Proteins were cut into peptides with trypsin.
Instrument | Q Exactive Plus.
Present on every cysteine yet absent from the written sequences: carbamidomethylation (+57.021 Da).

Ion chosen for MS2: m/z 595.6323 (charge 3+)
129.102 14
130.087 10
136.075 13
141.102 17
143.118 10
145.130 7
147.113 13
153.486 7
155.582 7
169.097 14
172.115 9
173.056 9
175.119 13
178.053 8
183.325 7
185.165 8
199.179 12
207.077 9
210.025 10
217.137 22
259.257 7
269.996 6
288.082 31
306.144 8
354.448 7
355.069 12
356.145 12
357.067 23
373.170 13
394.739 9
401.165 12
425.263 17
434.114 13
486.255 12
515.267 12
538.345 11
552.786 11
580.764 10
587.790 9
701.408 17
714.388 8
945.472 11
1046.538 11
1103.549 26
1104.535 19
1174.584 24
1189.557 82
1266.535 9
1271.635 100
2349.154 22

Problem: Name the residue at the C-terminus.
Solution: That is arginine (R).

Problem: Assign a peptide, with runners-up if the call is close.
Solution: GDDLLPAGTEDYIHIR
Est. probability: 99%
Next best: none found

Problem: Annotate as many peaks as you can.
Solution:
y(1)	175.119
y(3)	425.263
y(4)	538.345
y(5)	701.408
y(7)	945.472
y(9)	1103.549
y(10)	1174.584
y(10)²⁺	587.790
y(11)	1271.635
b(2)	173.056
b(3)	288.082
b(4)	401.165
a(4)	373.170
Imm-Y	136.075

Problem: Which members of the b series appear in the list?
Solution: b2, b3 and b4.

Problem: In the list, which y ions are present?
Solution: y1, y3, y4, y5, y7, y9, y10 and y11.

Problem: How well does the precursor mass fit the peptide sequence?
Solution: The calculated m/z equals 595.6320; accordingly, the error equals +0.6 ppm.